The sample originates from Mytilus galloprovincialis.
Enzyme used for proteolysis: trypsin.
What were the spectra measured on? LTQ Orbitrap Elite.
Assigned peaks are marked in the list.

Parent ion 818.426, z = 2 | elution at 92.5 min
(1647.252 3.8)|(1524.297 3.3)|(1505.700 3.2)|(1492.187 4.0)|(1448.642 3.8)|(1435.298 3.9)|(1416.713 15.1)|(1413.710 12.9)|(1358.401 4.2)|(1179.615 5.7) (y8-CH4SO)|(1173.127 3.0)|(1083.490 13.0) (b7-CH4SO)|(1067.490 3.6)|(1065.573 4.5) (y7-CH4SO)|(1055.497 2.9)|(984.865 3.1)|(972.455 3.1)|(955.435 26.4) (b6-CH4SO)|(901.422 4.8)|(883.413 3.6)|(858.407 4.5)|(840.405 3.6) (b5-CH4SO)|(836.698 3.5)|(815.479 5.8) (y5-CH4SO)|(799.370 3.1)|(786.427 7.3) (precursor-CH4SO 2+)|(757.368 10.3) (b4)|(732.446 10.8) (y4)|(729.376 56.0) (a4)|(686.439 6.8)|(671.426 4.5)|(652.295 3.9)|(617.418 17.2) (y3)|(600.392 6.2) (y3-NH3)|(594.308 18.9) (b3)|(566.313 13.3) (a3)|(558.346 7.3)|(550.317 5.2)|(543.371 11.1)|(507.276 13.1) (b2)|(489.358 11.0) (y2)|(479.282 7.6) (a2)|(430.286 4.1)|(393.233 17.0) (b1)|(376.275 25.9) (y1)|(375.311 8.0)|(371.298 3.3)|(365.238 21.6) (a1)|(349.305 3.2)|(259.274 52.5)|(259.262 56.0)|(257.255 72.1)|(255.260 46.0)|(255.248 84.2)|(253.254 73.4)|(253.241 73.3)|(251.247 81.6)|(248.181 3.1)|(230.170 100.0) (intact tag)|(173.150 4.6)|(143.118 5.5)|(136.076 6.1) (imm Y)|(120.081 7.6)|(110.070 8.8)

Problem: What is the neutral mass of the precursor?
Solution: From (m/z − 1.00728) × 2 we get 1634.837 Da.

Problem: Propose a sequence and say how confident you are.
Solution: [TMT6plex]-YNSYM[Oxidation]DQLK[TMT6plex]
Estimated confidence: 99%